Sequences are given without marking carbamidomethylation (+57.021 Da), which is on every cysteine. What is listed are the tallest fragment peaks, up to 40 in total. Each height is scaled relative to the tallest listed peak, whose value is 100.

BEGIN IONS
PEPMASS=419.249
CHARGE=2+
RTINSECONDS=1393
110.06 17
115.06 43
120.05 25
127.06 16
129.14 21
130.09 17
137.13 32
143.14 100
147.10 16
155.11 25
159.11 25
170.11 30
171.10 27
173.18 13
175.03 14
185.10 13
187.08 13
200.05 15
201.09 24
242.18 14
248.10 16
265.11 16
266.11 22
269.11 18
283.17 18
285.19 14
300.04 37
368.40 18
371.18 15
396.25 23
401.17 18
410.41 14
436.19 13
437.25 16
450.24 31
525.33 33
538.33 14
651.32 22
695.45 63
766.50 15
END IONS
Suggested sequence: AAGIEIQK[Label:13C(6)15N(2)]
Est. probability: 99%
Cleavages seen: 7 of 7 | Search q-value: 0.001 | From protein: Cell division cycle 5-like protein (CDC5L, Q99459)
Fragment assignments: 115.06 [a2+] | 137.13 [y1-H2O+] | 143.14 [b2+] | 155.11 [y1+] | 200.05 [b3+] | 265.11 [y2-H2O+] | 266.11 [y2-NH3+] | 283.17 [y2+] | 285.19 [a4+] | 396.25 [y3+] | 410.41 [precursor-H2O++] | 525.33 [y4+] | 695.45 [y6+] | 766.50 [y7+]

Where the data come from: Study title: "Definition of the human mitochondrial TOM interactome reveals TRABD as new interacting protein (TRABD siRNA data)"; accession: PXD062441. The sample comes from Homo sapiens. SILAC-labelled HEK293 Flp-In T-REx cells, siRNA knockdown for 72 h, equal lysate amounts mixed, urea lysis, reduction/alkylation, tryptic in-solution digestion; Vanquish Neo UHPLC coupled to Orbitrap Ascend Tribrid. Proteolysis: trypsin. Instrument: Orbitrap Ascend (fragmentation by HCD). Low-resolution MS/MS; allow 0.5 m/z on fragment masses.